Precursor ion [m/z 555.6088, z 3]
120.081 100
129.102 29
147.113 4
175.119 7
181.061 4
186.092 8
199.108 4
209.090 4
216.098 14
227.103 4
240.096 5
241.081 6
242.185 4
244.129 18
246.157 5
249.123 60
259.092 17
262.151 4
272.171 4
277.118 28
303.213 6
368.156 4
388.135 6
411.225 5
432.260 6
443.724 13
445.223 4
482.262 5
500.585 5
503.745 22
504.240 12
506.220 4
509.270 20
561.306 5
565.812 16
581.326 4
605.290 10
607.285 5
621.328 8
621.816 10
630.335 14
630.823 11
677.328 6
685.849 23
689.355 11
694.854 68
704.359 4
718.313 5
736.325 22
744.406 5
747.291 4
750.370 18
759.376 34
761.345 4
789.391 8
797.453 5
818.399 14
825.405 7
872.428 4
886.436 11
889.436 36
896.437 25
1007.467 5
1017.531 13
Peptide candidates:
* FEEEIKAEQEERK [firm, 99%]
Precursor error: -0.5 ppm | Explained intensity: 65% | Cleavages seen: 12 of 12 | Source protein: EF-hand domain-containing protein D2 (EFHD2, Q96C19) | Position in protein: 207-219 | Observed mass: 1663.805 Da | Order not fixed by the main ion series: none
Explained peaks: 120.081 -> immonium F | 694.854 -> y11++ | 249.123 -> a2 | 889.436 -> y7 | 759.376 -> y12++ | 129.102 -> y1-H2O | 277.118 -> b2 | 685.849 -> y11-H2O++ | 509.270 -> y8++ | 750.370 -> y12-H2O++ | 259.092 -> int. EE | 565.812 -> y9++ | 630.335 -> y10++ | 818.399 -> y6 | 1017.531 -> y8 | 689.355 -> y5 | 621.816 -> y10-NH3++ | 621.328 -> y10-H2O++ | 432.260 -> y3 | 303.213 -> y2 | 388.135 -> int. EEE | 241.081 -> int. EE-H2O | 561.306 -> y4 | 147.113 -> y1 | 242.185 -> int. IK | 445.223 -> y7++

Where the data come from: Source species: Homo sapiens. Recorded for this sample: run type: fraction series; strain: MHCC97H; material: cells; health: hepatocellular carcinoma; method: Q Exactive, data-dependent LC-MS/MS; fraction: fraction 14. Fragmentation mode: HCD.